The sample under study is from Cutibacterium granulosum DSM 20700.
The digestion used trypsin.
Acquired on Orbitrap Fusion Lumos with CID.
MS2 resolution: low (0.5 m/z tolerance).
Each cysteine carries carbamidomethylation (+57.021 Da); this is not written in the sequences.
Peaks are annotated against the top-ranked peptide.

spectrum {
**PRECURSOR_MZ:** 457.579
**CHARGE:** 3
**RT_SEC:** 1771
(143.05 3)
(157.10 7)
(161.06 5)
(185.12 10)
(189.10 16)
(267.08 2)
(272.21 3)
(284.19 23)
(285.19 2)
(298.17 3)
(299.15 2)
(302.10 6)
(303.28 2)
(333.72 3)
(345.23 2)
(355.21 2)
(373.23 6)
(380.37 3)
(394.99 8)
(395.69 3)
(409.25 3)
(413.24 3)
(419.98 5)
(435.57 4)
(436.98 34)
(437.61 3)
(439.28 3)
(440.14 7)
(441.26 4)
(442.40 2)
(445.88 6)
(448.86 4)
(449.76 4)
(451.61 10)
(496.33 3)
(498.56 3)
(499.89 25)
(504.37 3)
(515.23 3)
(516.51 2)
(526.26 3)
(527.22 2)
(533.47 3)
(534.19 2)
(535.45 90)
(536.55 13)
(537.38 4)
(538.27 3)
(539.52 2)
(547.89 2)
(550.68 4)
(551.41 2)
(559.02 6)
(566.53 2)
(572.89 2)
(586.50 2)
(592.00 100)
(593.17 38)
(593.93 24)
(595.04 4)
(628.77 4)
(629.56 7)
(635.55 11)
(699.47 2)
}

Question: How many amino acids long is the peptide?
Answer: 13 residues.

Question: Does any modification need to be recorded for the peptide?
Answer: The answer is no.

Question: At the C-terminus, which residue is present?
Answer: That is arginine (R).

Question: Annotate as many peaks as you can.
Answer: y4 = 496.33, y9++ = 499.89, y10++ = 535.45, y11++ = 592.00, y11+++ = 394.99, y12++ = 635.55, b2 = 189.10, b3 = 302.10, b4 = 373.23, b3-H2O = 284.19, prec-H2O+++ = 451.61

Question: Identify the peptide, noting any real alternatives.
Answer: TSIACATAVHLAR
Match confidence: 0.99

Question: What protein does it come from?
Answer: Arsenic ABC transporter ATPase (H641_03580, U1EZX3), residues 23 to 35.